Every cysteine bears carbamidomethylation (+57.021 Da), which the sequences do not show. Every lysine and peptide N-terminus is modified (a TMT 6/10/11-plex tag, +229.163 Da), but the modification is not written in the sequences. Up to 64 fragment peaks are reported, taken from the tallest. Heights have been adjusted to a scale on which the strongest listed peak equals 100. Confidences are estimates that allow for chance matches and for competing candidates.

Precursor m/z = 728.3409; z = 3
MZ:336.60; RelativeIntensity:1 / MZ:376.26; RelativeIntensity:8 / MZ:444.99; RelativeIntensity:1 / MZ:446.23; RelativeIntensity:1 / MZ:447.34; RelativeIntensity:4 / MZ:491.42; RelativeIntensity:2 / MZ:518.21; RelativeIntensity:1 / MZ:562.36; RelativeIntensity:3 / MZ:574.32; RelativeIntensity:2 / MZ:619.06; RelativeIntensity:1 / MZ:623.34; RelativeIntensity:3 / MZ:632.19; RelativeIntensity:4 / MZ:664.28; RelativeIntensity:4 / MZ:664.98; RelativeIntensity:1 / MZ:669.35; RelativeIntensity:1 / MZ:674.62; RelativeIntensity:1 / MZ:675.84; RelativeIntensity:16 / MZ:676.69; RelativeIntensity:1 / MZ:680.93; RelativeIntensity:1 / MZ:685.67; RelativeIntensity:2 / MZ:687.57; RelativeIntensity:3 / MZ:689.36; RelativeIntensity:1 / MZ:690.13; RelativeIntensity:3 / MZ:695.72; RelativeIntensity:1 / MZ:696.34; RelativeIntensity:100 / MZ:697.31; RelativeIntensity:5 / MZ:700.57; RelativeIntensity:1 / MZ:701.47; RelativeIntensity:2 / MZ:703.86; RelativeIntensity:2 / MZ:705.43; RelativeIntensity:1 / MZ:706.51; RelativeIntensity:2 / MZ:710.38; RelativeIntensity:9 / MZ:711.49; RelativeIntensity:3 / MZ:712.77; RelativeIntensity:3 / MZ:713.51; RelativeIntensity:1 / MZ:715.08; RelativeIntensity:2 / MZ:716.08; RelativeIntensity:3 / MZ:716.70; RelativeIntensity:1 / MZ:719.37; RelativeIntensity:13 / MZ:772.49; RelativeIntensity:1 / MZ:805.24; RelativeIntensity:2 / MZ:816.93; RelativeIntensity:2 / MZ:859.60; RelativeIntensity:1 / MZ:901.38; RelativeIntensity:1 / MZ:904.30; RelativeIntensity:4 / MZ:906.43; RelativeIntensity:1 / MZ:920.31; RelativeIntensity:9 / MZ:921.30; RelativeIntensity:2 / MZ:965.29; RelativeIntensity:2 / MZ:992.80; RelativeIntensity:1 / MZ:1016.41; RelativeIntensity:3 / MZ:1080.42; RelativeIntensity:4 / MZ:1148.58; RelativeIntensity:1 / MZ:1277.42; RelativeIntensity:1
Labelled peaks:
m/z 376.26: y1 +K
m/z 447.34: y2 +A
m/z 562.36: y3 +N[+0.9840]
m/z 632.19: y9(2+)
m/z 696.34: y10(2+) +E
m/z 920.31: b6
m/z 904.30: b14(2+)
m/z 623.34: y9-H2O(2+)
m/z 921.30: b6 M+1
Match: SEESEEPMETDQN[+0.9840]AK
Confidence in the match: good
Alternatives: SEESEEPMETDQ[+0.9840]NAK, speculative
Localization is not certain.
Modifications: deamidation on N13 | Elemental formula: C83[13C]8H145N19[15N]2O38S | Calculated mass: 2181.9989 Da | Precursor mass error: +0.9 ppm | Bonds covered: 5 of 14 | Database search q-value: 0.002 | Protein: Heat shock 70 kDa protein 4 (Hspa4, Q61316) | Measured neutral mass: 2182.001 Da | Order not shown by the fragments: S1-E5, P7-Q12

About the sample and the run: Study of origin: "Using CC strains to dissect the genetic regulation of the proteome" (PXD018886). Organism(s): Mus musculus. Liver proteomes from male and female mice of 58 Collaborative Cross inbred strains were profiled to study genetic and sex regulation of protein abundance and map protein QTLs. Samples were multiplexed in twelve TMT11plex sets with a pooled reference channel, each fractionated before LC-MS/MS. The sample: material: liver; strain: Collaborative Cross inbred strains (mixed); mixed: 10 Collaborative Cross mice of both sexes plus pooled reference channel. enzyme=trypsin. Instrument = Orbitrap Fusion Lumos; fragmentation = CID. The fragment scans are low resolution (about ±0.5 m/z).